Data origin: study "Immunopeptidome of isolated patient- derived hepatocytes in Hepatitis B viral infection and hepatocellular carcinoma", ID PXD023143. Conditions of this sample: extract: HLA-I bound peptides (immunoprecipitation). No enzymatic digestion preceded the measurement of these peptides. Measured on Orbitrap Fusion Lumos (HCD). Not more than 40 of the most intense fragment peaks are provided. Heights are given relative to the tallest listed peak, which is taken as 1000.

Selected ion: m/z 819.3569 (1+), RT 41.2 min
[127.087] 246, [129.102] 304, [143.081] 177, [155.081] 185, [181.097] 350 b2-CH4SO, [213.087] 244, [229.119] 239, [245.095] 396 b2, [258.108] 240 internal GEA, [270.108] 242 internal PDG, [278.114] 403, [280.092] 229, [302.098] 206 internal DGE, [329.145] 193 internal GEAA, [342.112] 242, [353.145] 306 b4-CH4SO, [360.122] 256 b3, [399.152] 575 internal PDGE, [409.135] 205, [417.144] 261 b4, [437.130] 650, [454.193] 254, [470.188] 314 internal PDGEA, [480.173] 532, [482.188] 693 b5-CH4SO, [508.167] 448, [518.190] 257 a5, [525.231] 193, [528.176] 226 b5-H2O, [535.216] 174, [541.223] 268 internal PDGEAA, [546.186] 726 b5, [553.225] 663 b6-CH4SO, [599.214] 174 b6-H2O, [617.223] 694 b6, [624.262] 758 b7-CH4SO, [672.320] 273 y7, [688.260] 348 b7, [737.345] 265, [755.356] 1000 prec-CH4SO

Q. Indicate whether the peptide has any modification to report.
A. Yep: oxidation on M1.

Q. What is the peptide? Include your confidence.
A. M(ox)PDGEAAL
Chance of being right: 0.99

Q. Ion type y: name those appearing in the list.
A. y7.

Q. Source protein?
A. KN motif and ankyrin repeat domain-containing protein 2 (KANK2, Q63ZY3), residues 278 to 285.